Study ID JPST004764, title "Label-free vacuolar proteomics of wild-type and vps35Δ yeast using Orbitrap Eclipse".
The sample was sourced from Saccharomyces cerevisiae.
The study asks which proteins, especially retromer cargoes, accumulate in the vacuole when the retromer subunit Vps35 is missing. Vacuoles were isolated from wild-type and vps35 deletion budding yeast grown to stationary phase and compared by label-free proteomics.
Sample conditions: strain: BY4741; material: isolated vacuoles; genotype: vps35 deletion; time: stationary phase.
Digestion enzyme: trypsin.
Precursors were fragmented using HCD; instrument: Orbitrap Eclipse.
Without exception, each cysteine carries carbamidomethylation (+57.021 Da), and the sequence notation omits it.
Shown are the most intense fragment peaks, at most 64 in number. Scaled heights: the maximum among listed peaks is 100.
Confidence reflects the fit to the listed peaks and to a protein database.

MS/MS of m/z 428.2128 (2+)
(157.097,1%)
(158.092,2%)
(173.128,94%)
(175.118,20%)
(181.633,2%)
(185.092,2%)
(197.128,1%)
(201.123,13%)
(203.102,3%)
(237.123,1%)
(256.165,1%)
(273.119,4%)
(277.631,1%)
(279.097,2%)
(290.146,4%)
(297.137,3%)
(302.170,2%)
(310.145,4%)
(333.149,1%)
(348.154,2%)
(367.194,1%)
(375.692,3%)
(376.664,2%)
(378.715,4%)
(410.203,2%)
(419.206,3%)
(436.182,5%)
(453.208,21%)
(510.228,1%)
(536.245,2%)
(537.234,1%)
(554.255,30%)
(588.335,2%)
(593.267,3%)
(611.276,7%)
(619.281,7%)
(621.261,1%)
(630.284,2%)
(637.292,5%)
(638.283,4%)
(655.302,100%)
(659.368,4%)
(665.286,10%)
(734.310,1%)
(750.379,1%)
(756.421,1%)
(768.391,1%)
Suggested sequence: SLTTYDR
How sure: almost certain, 99%
Mods: none
Chemical formula: C36H58N10O14
Mass error: -2.7 ppm
Intensity explained: 84%
Cleavages seen: 6 of 6
Neutral mass: 854.411 Da
Peak identities:
ion	m/z
y5	655.30
a2	173.13
y4	554.26
y3	453.21
y1	175.12
b2	201.12
y3-NH3	436.18
y5-H2O	637.29
y2	290.15
y2-NH3	273.12
y5-NH3	638.28
y6-H2O 2+	375.69
precursor-H2O 2+	419.21
int(TT)	203.10
int(TT-H2O)	185.09
y4-H2O	536.25
int(YD)	279.10
b3	302.17
y1-NH3	158.09
y6-H2O	750.38
y4-NH3	537.23
y4 2+	277.63
y6	768.39